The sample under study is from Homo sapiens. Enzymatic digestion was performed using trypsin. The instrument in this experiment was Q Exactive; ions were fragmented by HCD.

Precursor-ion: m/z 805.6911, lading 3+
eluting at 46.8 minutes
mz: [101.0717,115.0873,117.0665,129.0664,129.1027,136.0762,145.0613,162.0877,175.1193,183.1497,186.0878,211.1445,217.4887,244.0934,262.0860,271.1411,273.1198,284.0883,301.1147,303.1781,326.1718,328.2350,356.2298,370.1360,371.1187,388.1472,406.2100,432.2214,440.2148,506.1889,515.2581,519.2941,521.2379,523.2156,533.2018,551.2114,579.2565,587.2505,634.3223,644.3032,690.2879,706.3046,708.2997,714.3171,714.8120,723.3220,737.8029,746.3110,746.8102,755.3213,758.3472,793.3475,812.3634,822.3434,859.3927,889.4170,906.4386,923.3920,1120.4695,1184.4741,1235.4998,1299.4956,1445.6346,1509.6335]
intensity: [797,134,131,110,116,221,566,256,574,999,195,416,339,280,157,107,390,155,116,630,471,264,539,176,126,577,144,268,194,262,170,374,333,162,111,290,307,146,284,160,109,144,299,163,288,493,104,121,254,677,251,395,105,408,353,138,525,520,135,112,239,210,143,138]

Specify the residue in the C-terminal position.
Arginine (R).

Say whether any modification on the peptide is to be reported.
Yes, it carries a diglycine remnant of ubiquitin on K6, oxidation on M12 and oxidation on M16.

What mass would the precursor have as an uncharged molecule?
2414.051 Da, calculated as (m/z − 1.00728) × 3.

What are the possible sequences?
SGQDYK(gg)IPIDNM(ox)TNEM(ox)EQR (99%)

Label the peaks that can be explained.
175.1193 = y1 +R, 303.1781 = y2 +Q, 432.2214 = y3 +E, 579.2565 = y4 +M(ox), 708.2997 = y5 +E, 822.3434 = y6 +N, 923.3920 = y7 +T, 1184.4741 = y9 +NM(ox), 1299.4956 = y10 +D, 1509.6335 = y12 +PI, 755.3213 = y12++, 145.0613 = b2 +SG, 273.1198 = b3 +Q, 388.1472 = b4 +D, 551.2114 = b5 +Y, 793.3475 = b6 +K(gg), 906.4386 = b7 +I, 515.2581 = y4-CH4SO, 644.3032 = y5-CH4SO, 690.2879 = y5-H2O, 758.3472 = y6-CH4SO, 859.3927 = y7-CH4SO, 1120.4695 = y9-CH4SO, 1235.4998 = y10-CH4SO, 1445.6346 = y12-CH4SO, 723.3220 = y12-CH4SO++, 746.3110 = y12-H2O++, 746.8102 = y12-NH3++, 370.1360 = b4-H2O, 371.1187 = b4-NH3, 533.2018 = b5-H2O, 117.0665 = a2, 523.2156 = a5, 183.1497 = int IP-CO, 186.0878 = int GQ, 211.1445 = int IP, 244.0934 = int QD, 262.0860 = int NM(ox), 301.1147 = int GQD, 326.1718 = int PID, 328.2350 = int K(gg)I-CO, 356.2298 = int K(gg)I, 406.2100 = int YK(gg), 440.2148 = int PIDN, 519.2941 = int YK(gg)I, 521.2379 = int DYK(gg), 587.2505 = int PIDNM(ox), 634.3223 = int DYK(gg)I, 101.0717 = imm(Q), 136.0762 = imm(Y)

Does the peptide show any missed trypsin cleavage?
Count: 0.